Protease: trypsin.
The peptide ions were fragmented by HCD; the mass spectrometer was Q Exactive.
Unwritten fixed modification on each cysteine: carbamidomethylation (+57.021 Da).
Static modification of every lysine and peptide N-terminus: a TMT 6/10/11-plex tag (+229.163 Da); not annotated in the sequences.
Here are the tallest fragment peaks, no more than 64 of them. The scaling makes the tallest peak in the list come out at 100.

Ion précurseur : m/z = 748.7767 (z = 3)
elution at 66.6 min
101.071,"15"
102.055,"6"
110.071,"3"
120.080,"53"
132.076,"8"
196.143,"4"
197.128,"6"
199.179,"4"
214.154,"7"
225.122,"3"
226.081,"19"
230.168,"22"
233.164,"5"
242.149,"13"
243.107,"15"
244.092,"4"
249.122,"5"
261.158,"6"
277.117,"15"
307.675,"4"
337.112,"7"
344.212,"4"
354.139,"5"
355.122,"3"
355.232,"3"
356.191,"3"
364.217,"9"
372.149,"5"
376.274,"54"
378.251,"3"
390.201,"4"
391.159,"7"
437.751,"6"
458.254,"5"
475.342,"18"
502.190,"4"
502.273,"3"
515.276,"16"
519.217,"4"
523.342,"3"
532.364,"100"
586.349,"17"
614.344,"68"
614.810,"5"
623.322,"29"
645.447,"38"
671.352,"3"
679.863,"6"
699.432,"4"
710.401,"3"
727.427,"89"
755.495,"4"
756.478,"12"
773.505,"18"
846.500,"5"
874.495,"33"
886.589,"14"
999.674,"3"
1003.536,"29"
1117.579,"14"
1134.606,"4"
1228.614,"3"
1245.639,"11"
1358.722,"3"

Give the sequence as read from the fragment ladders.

Precursor neutral mass is 2243.308 Da (m/z 748.7767, charge state 3+).

In the y series, reading runs from the C-terminus and begins at water plus a proton (19.018):
y1 376.274: +357.256 = K(+229.16)
y2 475.342: +99.068 = V
y3 532.364: +57.022 = G
y4 645.447: +113.083 = L/I
y5 773.505: +128.058 = Q
y6 886.589: +113.084 = L/I
y7 999.674: +113.085 = L/I
Gap between the last y ion and the whole peptide (MH+): 1244.64 = an open gap

b ions in order from the N-terminus, measured from a proton (1.007):
b1 344.212: +343.205 = N with the terminal +229.16
b2 458.254: +114.042 = N
b3 515.276: +57.022 = G
b4 614.344: +99.068 = V
b5 727.427: +113.083 = L/I
b6 874.495: +147.068 = F
b7 1003.536: +129.041 = E
b8 1117.579: +114.043 = N
b9 1245.639: +128.060 = Q
b10 1358.722: +113.083 = L/I

It matches NNGVLFENQLLQIGVK, which is 2243.304 Da by calculation. The mass differences alone cannot distinguish L from I.

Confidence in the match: very high, 99%
Fragment annotation: immonium Q 101.071, immonium E 102.055, immonium F 120.080, int QL-CO 214.154, int EN-H2O 226.081, tag ion 230.168, int LF-CO 233.164, int QL 242.149, int NQ 243.107, int EN 244.092, int FE-CO 249.122, int LF 261.158, int FE 277.117, b1+ 344.212, int ENQ-H2O 354.139, int QLL 355.232, int NQL 356.191, int ENQ 372.149, y1+ 376.274, int LFE 390.201, int FEN 391.159, b2+ 458.254, y2+ 475.342, b3+ 515.276, int FENQ 519.217, y3+ 532.364, a4+ 586.349, b4+ 614.344, y4+ 645.447, a5+ 699.432, b5-NH3+ 710.401, b5+ 727.427, y5-NH3+ 756.478, y5+ 773.505, a6+ 846.500, b6+ 874.495, y6+ 886.589, y7+ 999.674, b7+ 1003.536, b8+ 1117.579, b9-NH3+ 1228.614, b9+ 1245.639, b10+ 1358.722